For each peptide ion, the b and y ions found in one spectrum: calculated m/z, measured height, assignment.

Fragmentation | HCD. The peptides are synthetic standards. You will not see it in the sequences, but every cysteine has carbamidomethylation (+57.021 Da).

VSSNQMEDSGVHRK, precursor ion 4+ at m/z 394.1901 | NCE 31
147.113  191 (y1)
187.108  251 (b2)
220.640  109 (y3++)
270.174  104 (y4++)
298.685  254 (y5++)
303.214  299 (y2)
342.201  999 (y6++)
388.183  221 (b4)
399.714  583 (y7++)
440.273  832 (y3)
464.236  730 (y8++)
516.241  284 (b5)
529.756  313 (y9++)
539.341  129 (y4)
596.363  275 (y5)
650.807  35 (y11++)
683.395  342 (y6)
798.422  244 (y7)
927.464  108 (y8)
1058.505  30 (y9)

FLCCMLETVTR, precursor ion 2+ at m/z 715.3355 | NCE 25
175.119  39 (y1)
261.160  178 (b2)
276.167  102 (y2)
375.235  71 (y3)
421.190  210 (b3)
476.283  166 (y4)
505.244  5 (y8++)
581.221  39 (b4)
585.259  999 (y9++)
605.325  270 (y5)
641.801  113 (y10++)
712.262  56 (b5)
718.409  295 (y6)
825.346  48 (b6)
849.450  264 (y7)
954.388  41 (b7)
1009.481  469 (y8)
1055.436  6 (b8)
1169.511  533 (y9)
1282.595  7 (y10)

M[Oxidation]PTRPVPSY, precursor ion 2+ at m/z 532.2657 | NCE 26
182.081  195 (y1)
245.095  84 (b2)
251.626  12 (b4++)
269.113  66 (y2)
300.152  4 (b5++)
346.143  8 (b3)
349.686  129 (b6++)
366.166  901 (y3)
398.213  130 (b7++)
410.222  16 (y7++)
441.729  200 (b8++)
458.748  34 (y8++)
465.234  11 (y4)
502.244  77 (b4)
562.287  27 (y5)
599.297  10 (b5)
698.365  999 (b6)
718.388  40 (y6)
795.418  3 (b7)
819.436  98 (y7)
882.450  140 (b8)
916.489  158 (y8)

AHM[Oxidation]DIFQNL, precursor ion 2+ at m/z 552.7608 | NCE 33
132.102  160 (y1)
209.103  200 (b2)
246.145  230 (y2)
292.628  26 (b5++)
356.139  120 (b3)
366.163  51 (b6++)
374.203  20 (y3)
430.192  23 (b7++)
471.166  436 (b4)
487.213  29 (b8++)
584.250  999 (b5)
731.318  441 (b6)
859.377  169 (b7)

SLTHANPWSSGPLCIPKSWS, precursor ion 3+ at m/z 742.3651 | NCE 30
106.050  11 (y1)
201.123  35 (b2)
292.129  40 (y2)
302.171  10 (b3)
302.658  15 (y5++)
312.659  9 (b6++)
361.185  30 (b7++)
379.161  22 (y3)
439.215  82 (y7++)
439.230  82 (b4)
454.225  66 (b8++)
495.758  13 (y8++)
497.741  63 (b9++)
507.256  67 (y4)
510.267  164 (b5)
544.284  153 (y9++)
569.767  36 (b11++)
572.795  26 (y10++)
604.309  999 (y5)
616.311  10 (y11++)
618.294  45 (b12++)
624.310  573 (b6)
674.836  22 (b13++)
717.393  180 (y6)
721.363  146 (b7)
754.851  24 (b14++)
801.393  9 (y14++)
811.393  9 (b15++)
877.424  162 (y7)
907.442  124 (b8)
962.462  8 (y17++)
967.483  23 (b18++)
990.508  52 (y8)
994.474  66 (b9)
1081.506  30 (b10)
1087.560  92 (y9)
1138.528  145 (b11)
1144.582  45 (y10)
1231.614  31 (y11)
1318.646  54 (y12)
1348.664  27 (b13)
1508.695  9 (b14)
1621.779  14 (b15)

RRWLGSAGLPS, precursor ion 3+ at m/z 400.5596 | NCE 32
106.050  18 (y1)
157.108  7 (b2++)
203.103  598 (y2)
306.690  9 (b4++)
313.210  12 (b2)
335.201  8 (b5++)
378.717  54 (b6++)
414.235  86 (b7++)
442.746  999 (b8++)
499.288  187 (b9++)
499.289  187 (b3)
669.394  8 (b5)
756.426  8 (b6)
884.485  213 (b8)

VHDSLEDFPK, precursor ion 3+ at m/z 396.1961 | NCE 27
147.113  143 (y1)
196.121  9 (y3++)
237.135  259 (b2)
244.166  999 (y2)
253.634  94 (y4++)
276.642  7 (b5++)
318.155  6 (y5++)
352.162  205 (b3)
391.234  285 (y3)
439.194  775 (b4)
506.261  543 (y4)
552.278  298 (b5)
635.304  450 (y5)
681.320  33 (b6)
796.347  45 (b7)

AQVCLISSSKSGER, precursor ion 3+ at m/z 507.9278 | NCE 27
175.119  13 (y1)
200.103  323 (b2)
299.171  48 (b3)
361.183  10 (y3)
375.691  6 (y7++)
419.207  73 (y8++)
448.215  35 (y4)
475.749  85 (y9++)
532.291  124 (y10++)
572.286  9 (b5)
576.310  15 (y5)
612.306  512 (y11++)
661.840  999 (y12++)
663.342  28 (y6)
725.870  20 (y13++)
750.374  42 (y7)
837.406  162 (y8)
950.490  60 (y9)
1063.574  48 (y10)

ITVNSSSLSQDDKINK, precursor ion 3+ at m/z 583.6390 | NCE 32
147.113  206 (y1)
215.139  814 (b2)
251.671  9 (y4++)
261.156  503 (y2)
309.184  17 (y5++)
314.207  8 (b3)
366.698  15 (y6++)
374.240  180 (y3)
428.250  17 (b4)
430.727  36 (y7++)
474.243  159 (y8++)
502.335  216 (y4)
515.282  30 (b5)
530.785  111 (y9++)
574.301  195 (y10++)
602.314  8 (b6)
617.362  189 (y5)
617.817  341 (y11++)
661.333  601 (y12++)
688.339  30 (b13++)
689.346  22 (b7)
718.355  999 (y13++)
732.389  276 (y6)
767.889  699 (y14++)
801.902  21 (b15++)
818.413  474 (y15++)
860.447  189 (y7)
947.479  742 (y8)
1060.563  211 (y9)
1147.595  269 (y10)
1234.627  171 (y11)
1321.659  164 (y12)
1375.670  27 (b13)
1435.702  92 (y13)

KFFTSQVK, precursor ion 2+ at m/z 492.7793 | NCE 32
147.113  207 (y1)
246.181  119 (y2)
276.171  106 (b2)
374.240  44 (y3)
423.239  28 (b3)
461.272  184 (y4)
524.287  24 (b4)
562.320  331 (y5)
709.388  999 (y6)
739.377  98 (b6)
838.446  95 (b7)
856.456  958 (y7)

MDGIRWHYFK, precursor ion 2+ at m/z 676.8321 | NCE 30
147.113  614 (y1)
294.181  999 (y2)
304.096  49 (b3)
448.713  808 (b7++)
457.245  536 (y3)
530.245  906 (b8++)
553.798  849 (y8++)
573.281  80 (b5)
603.779  542 (b9++)
611.312  64 (y9++)
780.383  61 (y5)
896.420  715 (b7)
936.484  163 (y6)
1059.483  519 (b8)
1206.551  217 (b9)

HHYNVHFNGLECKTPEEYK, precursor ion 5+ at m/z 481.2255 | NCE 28
138.066  5 (b2++)
147.113  104 (y1)
263.458  9 (b6+++)
275.125  128 (b2)
276.619  24 (b4++)
310.176  152 (y2)
326.154  6 (b5++)
333.161  73 (y5++)
350.495  74 (b8+++)
352.167  7 (y8+++)
369.502  93 (b9+++)
383.685  7 (y6++)
394.683  160 (b6++)
395.182  74 (y9+++)
438.188  10 (b3)
439.219  51 (y3)
447.732  25 (y7++)
468.217  87 (b7++)
525.239  195 (b8++)
527.747  206 (y8++)
546.253  8 (b13+++)
552.231  21 (b4)
553.749  999 (b9++)
568.261  63 (y4)
579.935  16 (b14+++)
592.269  110 (y9++)
610.291  89 (b10++)
651.300  123 (b5)
665.314  392 (y5)
674.813  54 (b11++)
677.321  21 (y11++)
734.343  9 (y12++)
754.828  10 (b12++)
766.362  139 (y6)
788.359  60 (b6)
894.457  43 (y7)

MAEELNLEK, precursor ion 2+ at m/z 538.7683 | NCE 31
147.113  83 (y1)
203.085  489 (b2)
276.155  79 (y2)
332.127  126 (b3)
389.239  108 (y3)
461.170  32 (b4)
503.282  189 (y4)
616.366  239 (y5)
745.409  404 (y6)
801.381  8 (b7)
874.452  999 (y7)
945.489  926 (y8)